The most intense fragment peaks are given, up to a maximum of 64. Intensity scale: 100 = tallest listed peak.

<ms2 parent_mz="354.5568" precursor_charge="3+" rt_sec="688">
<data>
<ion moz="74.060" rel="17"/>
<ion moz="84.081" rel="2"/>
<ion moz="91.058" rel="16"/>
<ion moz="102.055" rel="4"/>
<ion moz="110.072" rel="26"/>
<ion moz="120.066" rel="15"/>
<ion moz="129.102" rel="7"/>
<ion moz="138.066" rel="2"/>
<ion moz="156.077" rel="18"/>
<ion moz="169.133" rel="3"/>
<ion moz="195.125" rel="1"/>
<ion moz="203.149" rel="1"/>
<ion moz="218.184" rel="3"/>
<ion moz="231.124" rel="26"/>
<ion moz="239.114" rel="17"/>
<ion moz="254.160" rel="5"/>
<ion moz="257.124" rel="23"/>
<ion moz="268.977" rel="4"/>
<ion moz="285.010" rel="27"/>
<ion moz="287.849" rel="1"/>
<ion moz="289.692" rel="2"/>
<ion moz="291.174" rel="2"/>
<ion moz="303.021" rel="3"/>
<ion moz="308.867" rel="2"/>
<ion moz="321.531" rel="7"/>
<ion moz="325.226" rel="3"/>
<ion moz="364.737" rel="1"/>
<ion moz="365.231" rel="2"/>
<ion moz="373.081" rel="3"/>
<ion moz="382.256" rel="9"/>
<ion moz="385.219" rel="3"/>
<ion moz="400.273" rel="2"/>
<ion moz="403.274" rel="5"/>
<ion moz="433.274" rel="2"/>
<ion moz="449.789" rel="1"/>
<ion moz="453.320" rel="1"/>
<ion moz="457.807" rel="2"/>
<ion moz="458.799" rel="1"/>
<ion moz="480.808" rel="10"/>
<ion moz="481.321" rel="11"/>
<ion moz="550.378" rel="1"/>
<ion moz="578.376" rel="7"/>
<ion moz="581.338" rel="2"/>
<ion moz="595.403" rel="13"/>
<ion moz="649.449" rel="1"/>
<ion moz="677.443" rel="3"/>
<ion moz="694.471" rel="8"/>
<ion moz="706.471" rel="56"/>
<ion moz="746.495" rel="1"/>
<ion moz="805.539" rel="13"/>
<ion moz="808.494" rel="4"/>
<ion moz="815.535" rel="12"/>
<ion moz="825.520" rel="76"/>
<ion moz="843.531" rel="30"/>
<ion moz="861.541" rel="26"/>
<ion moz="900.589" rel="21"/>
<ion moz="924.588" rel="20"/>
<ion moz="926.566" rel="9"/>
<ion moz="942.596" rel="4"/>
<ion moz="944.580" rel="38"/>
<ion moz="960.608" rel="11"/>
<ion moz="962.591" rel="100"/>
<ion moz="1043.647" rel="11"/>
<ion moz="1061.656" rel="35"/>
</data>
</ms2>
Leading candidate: VPRKPVKHT
Posterior probability: 99%
Elemental formula: C48H84N16O11 | Theoretical neutral mass: 1060.6505 Da | Share of listed intensity explained: 54% | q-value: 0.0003 | Source protein: Filamin-A (FLNA, P21333) | Residues: 736-744 | Protein's organism: Homo sapiens | Measured neutral mass: 1060.649 Da | Order taken from the database: R3-K4
Assignments: 120.066 (y_1); 257.124 (y_2); 385.219 (y_3); 581.338 (y_5); 291.174 (y_5(2+)); 433.274 (y_7(2+)); 962.591 (y_8); 321.531 (y_8(3+)); 481.321 (b_4); 578.376 (b_5); 289.692 (b_5(2+)); 677.443 (b_6); 805.539 (b_7); 403.274 (b_7(2+)); 942.596 (b_8); 102.055 (y_1-H2O); 239.114 (y_2-H2O); 944.580 (y_8-H2O); 924.588 (b_8-H2O); 169.133 (a_2); 550.378 (a_5); 649.449 (a_6); 1061.656 (precursor); 365.231 (int(VKH)); 382.256 (int(PRK)); 453.320 (int(KPVK)); 706.471 (int(PRKPVK)); 74.060 (immonium T); 84.081 (immonium K-NH3); 110.072 (immonium H)

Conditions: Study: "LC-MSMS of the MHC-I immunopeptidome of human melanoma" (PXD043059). Species: Homo sapiens. Recorded for this sample: extract: MHC class I immunoprecipitated peptides. Undigested sample; no protease applied. Spectrometer: orbitrap.